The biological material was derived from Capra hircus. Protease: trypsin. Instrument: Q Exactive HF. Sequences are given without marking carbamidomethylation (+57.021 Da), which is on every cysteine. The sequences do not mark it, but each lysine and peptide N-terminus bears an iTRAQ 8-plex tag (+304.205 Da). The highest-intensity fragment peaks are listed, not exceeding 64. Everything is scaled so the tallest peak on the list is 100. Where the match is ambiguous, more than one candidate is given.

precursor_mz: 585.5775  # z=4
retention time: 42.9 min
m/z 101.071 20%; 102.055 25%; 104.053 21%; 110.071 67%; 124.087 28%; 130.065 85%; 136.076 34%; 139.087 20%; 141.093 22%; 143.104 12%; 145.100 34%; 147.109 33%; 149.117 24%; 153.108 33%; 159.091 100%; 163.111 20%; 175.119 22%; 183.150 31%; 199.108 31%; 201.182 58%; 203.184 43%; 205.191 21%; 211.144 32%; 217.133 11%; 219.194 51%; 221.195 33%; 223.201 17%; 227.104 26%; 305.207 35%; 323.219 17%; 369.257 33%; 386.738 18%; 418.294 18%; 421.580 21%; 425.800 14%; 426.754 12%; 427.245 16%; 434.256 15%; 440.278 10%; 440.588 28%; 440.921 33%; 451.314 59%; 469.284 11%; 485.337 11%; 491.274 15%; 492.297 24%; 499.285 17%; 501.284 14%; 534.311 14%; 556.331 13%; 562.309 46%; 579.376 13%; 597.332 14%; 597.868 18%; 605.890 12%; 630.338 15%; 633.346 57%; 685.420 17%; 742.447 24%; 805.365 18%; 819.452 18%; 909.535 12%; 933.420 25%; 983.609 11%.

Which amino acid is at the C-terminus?
It is lysine (K).

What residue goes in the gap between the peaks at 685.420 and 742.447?
The peaks are 57.027 apart, matching glycine (G) with residue mass 57.021.

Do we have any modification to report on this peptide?
No reportable modification.

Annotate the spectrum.
451.314 [y1], 685.420 [y3], 742.447 [y4], 492.297 [y6++], 434.256 [b1], 491.274 [b2], 562.309 [b3], 633.346 [b4], 427.245 [y5-NH3++], 534.311 [a3], 101.071 [imm(Q)], 102.055 [imm(E)], 110.071 [imm(H)], 159.091 [imm(W)]

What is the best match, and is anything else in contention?
EGAAWTPEPLLQGPHK
Chance of being right: 99%

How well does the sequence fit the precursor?
Using the theoretical m/z of 585.5796, one obtains an error of -3.7 ppm.

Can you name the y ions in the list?
y1, y3, y4 and y6.